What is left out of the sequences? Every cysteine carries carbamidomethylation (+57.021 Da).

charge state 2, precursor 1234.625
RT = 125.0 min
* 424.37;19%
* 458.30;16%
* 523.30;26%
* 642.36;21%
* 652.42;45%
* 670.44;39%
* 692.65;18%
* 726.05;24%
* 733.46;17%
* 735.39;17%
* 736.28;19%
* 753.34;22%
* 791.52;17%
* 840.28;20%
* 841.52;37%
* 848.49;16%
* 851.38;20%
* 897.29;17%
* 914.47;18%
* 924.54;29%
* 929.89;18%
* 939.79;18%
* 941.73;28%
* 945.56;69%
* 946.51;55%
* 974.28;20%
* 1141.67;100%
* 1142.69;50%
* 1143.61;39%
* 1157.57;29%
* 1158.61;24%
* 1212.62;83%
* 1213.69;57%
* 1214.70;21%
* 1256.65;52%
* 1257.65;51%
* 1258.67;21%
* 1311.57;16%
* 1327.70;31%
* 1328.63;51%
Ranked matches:
  LSDALAVEDDQVAPVPLNVVETSS - 90%
Mods: none | Theoretical neutral mass: 2467.2330 Da | Matched intensity: 54% | Cleavages seen: 8 of 23 | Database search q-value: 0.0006 | Protein: Kinectin (KTN1, Q86UP2) | Protein positions: 86-109 | Species: Homo sapiens | Precursor neutral mass: 2467.235 Da | Specificity: one end was not made by the enzyme | Residues the ladder does not order: L1-V7, E8-D9, D10-Q11, P14-V15, N18-S24
Matched peaks: 1141.67: y11 | 1212.62: y12 | 945.56: y9 | 1213.69: y12 13C | 1256.65: b12 | 1257.65: b12 13C | 1142.69: y11 13C | 652.42: b7-H2O | 670.44: b7 | 1327.70: b13 | 1157.57: b11 | 1158.61: b11 13C | 642.36: a7 | 914.47: b9 | 735.39: y7 | 848.49: y8

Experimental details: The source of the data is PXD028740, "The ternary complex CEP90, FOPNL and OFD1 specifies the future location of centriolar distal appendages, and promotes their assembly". Source organism: Homo sapiens. Sample conditions: strain: HEK293 Flp-In T-REx; material: centrosome-nucleus complexes; extract: streptavidin pull-down (BioID). Protease for the digest: trypsin. Fragment spectra were generated by CID and measured on Orbitrap Fusion. Fragment masses are of low resolution, good to about 0.5 m/z.